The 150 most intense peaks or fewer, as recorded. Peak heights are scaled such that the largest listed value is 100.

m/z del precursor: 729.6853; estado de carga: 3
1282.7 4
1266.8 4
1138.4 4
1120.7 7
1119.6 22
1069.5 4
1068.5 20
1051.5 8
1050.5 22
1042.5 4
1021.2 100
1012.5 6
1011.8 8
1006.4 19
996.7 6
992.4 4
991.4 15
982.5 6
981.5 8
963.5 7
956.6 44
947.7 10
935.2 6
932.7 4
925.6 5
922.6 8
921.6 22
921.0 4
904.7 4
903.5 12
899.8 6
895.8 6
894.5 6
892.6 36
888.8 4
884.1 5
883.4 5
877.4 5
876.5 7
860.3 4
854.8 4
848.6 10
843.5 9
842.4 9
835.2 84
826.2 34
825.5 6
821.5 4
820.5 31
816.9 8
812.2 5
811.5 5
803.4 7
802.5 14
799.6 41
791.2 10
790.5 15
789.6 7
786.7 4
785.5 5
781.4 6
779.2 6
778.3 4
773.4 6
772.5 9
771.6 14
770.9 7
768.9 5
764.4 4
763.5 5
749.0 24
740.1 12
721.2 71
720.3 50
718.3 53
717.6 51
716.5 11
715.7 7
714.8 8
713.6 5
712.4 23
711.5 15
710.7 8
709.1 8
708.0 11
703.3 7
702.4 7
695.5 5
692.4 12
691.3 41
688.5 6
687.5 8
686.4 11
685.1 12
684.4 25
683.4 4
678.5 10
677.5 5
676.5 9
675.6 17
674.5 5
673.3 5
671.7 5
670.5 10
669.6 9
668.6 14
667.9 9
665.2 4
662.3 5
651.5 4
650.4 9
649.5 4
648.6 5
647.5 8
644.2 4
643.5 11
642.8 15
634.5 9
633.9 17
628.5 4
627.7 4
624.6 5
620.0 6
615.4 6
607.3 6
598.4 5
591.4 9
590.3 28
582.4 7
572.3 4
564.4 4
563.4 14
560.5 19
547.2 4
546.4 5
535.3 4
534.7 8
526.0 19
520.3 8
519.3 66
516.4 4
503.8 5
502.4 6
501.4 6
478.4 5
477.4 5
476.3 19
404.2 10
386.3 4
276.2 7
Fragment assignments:
ion	m/z
b18 2+	1021.2
b15 2+	835.2
y4	519.3
b17 2+	956.6
b14 2+	799.6
y6	691.3
b16 2+	892.6
b15-H2O 2+	826.2
y7	820.5
y5	590.3
b12 2+	684.4
b13 2+	749.0
b10	1119.6
y8	921.6
y9	1068.5
b10 2+	560.5
b9	1006.4
b12-H2O 2+	675.6
b11 2+	633.9
y7-H2O	802.5
y6 iso1	692.4
y8-H2O	903.5
b13-H2O 2+	740.1
b17-H2O 2+	947.7
b7	848.6
y12 2+	670.5
y3	404.2
y4 iso1	520.3
y8 iso1	922.6
b10 iso1	1120.7
y2	276.2
b5	607.3
y7 iso1	821.5
y9 iso1	1069.5
y8-H2O iso1	904.7
b11	1266.8
Best match: KEGYEQISAIFTETADQEK - firm, 98%
Modifications: none; Monoisotopic mass: 2186.0379 Da; Precursor error: -1.8 ppm; From protein: Rubrerythrin (rbr, A0A0P0FUT1); Protein positions: 37-55; Organism: Bacteroides thetaiotaomicron

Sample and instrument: organism=Bacteroides thetaiotaomicron. Bacteroides thetaiotaomicron strain 3731 was grown on seaweed-derived carrageenan or galactose as the sole carbon source, in triplicate. Soluble, secreted and membrane proteomes were enriched and analysed by LC-MS/MS to find proteins used in seaweed polysaccharide degradation. Conditions of this sample: strain: 3731. Proteins were subjected to digestion with trypsin. Setup: LTQ Orbitrap Classic, CID. Low-resolution MS/MS; allow 0.5 m/z on fragment masses.